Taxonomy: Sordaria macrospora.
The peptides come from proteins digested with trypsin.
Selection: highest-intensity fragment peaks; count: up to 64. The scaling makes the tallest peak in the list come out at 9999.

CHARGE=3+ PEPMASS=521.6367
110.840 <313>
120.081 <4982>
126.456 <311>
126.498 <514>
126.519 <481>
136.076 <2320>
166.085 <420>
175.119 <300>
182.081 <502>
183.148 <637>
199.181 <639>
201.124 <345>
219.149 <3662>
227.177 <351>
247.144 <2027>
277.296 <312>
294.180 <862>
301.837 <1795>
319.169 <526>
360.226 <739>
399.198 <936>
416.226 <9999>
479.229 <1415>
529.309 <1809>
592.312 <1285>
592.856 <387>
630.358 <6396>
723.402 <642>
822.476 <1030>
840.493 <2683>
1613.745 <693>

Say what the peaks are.
y(1) +R (175.119), y(3) +SG (319.169), y(4) +P (416.226), y(5) +L (529.309), y(6) +T (630.358), y(8) +PL (840.493), b(2) +FV (247.144), b(3) +L (360.226), b(6) +LSY (723.402), y(4)-NH3 (399.198), y(8)-H2O (822.476), a(2) (219.149), internal-LL-CO (199.181), internal-LS (201.124), internal-LL (227.177), immonium F (120.081), immonium Y (136.076)

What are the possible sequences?
FVLLSYPLTLPSGR, 99%